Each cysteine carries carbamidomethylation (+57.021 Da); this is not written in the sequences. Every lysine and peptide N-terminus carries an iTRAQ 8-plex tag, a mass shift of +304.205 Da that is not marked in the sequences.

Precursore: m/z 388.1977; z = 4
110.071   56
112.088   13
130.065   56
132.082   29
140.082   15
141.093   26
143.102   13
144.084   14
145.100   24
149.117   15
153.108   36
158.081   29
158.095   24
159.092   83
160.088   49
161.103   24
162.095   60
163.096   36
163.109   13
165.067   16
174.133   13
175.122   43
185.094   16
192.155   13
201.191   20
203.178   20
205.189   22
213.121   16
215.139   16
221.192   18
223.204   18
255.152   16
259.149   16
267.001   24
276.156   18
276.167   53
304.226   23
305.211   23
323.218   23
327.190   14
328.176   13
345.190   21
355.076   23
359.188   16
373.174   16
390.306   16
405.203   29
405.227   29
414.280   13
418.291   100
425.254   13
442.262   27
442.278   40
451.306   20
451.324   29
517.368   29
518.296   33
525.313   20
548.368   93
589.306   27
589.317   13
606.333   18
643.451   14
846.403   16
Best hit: HM[Oxidation]QEWLETR
Confidence: very strong
PTMs: oxidation on M2 | Molecular formula: C60[13C]7H104N19[15N]O20S | Monoisotopic mass: 1548.7662 Da | Protein match: Acylphosphatase (A0ABI7YCE7) | Species: Felis catus
Labelled peaks: imm(H) at 110.071, imm(R-NH3) at 112.088, y1-NH3 at 158.095, imm(W) at 159.092, y1 at 175.122, y2 at 276.167, b3++ at 359.188, y3 at 405.203, a1 at 414.280, b1 at 442.278, y4 at 518.296, b2-CH4SO at 525.313, b2 at 589.306, b4 at 846.403

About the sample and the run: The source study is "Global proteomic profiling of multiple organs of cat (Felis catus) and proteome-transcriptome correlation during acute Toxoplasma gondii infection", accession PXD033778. The sample comes from Felis catus. Sample details: time: 7 days post-infection. Digestion enzyme: trypsin. Acquired on TripleTOF 5600.